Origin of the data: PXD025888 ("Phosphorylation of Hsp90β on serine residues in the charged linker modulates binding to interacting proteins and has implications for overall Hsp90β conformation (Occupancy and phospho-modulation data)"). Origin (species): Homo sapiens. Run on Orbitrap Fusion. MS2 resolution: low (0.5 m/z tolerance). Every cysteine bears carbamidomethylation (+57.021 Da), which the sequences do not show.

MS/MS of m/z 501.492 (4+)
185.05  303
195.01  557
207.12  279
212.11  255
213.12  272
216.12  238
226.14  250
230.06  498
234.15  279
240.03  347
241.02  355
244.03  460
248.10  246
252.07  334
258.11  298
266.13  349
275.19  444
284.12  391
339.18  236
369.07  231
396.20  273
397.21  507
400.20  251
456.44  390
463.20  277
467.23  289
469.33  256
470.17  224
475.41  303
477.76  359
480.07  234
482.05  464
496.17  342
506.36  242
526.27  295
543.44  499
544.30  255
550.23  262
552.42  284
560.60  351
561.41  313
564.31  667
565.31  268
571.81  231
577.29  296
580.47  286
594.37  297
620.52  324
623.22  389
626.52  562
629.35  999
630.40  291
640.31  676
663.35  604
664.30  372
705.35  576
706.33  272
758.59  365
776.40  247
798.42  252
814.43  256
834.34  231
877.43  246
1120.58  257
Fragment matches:
y_2 +EK[Label:13C(6)15N(2)]: 284.12
y_3 +L: 397.21
y_4 +E: 526.27
y_5 +N: 640.31
y_6 +K[Label:13C(6)15N(2)]: 776.40
y_7 +T: 877.43
y_9 +NE: 1120.58
y_9(2+): 560.60
y_10(2+) +H: 629.35
y_12(3+) +CV: 506.36
b_2 +TQ: 230.06
b_2-H2O: 212.11
b_2-NH3: 213.12
Top hit: TQEQCVHNETK[Label:13C(6)15N(2)]NELEK[Label:13C(6)15N(2)]
Confidence in the match: 99%
Alternatives: none in contention
Mods: a heavy SILAC label on K11 and a heavy SILAC label on K16; Calculated mass: 2001.9397 Da; Matched intensity: 24%; Cleavages seen: 10 of 15; Protein match: Dynamin-like GTPase OPA1, mitochondrial (OPA1, O60313); Observed mass: 2001.939 Da